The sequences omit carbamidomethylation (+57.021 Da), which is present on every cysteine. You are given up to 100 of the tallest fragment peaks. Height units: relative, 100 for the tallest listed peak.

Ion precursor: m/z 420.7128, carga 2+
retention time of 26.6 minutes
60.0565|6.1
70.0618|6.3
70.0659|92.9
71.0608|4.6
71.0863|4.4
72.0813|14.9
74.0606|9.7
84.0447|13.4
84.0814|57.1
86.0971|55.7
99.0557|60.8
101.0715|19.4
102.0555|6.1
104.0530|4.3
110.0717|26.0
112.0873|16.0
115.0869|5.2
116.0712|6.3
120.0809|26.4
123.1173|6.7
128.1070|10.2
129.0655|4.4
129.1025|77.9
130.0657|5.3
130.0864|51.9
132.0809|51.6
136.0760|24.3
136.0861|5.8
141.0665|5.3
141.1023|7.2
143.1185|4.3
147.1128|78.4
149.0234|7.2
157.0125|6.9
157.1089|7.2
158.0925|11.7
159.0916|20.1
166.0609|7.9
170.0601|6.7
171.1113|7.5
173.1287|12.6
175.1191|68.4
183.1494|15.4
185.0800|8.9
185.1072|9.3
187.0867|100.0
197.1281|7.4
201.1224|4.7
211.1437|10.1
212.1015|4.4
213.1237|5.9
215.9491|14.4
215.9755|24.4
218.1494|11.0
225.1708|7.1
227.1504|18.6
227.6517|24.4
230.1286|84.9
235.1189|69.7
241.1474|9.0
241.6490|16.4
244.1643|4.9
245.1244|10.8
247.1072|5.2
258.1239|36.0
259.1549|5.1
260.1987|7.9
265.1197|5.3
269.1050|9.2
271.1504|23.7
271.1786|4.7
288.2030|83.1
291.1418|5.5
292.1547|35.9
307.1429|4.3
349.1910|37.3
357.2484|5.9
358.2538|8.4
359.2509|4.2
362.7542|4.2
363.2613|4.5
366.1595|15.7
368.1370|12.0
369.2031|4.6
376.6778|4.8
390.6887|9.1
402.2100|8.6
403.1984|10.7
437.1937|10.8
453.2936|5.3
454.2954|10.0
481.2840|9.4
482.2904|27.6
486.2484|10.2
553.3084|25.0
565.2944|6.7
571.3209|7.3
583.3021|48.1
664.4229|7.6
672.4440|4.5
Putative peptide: AWPHMAK (prob. 0.98)
Modifications: none; Formula: C39H57N11O8S; Calculated monoisotopic mass: 839.4112 Da; Matched intensity: 37%; Cleavages seen: 5 of 6; From protein: Triokinase/FMN cyclase (Tkfc, Q8VC30); Residues: 335-341; Taxon: Mus musculus; Precursor neutral mass: 839.411 Da; Order not shown by the fragments: A1-W2
Fragment ions: 70.0659 immonium P, 84.0814 immonium K-NH3, 104.0530 immonium M, 110.0717 immonium H, 129.1025 y1-H2O, 130.0864 y1-NH3, 147.1128 y1, 159.0916 immonium W, 201.1224 y2-NH3, 218.1494 y2, 230.1286 a2, 258.1239 b2, 292.1547 y5++, 349.1910 y3, 366.1595 internal PHM, 376.6778 y6-NH3++, 437.1937 internal PHMA, 486.2484 y4, 583.3021 y5

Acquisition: Biological source: Mus musculus. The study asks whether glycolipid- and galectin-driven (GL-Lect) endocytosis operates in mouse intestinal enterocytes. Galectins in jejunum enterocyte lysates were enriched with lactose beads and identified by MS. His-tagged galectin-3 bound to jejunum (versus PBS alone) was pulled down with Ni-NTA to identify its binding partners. Conditions of this sample: strain: C57BL/6; material: jejunum enterocytes. Cleaved with trypsin. Fragmentation by HCD.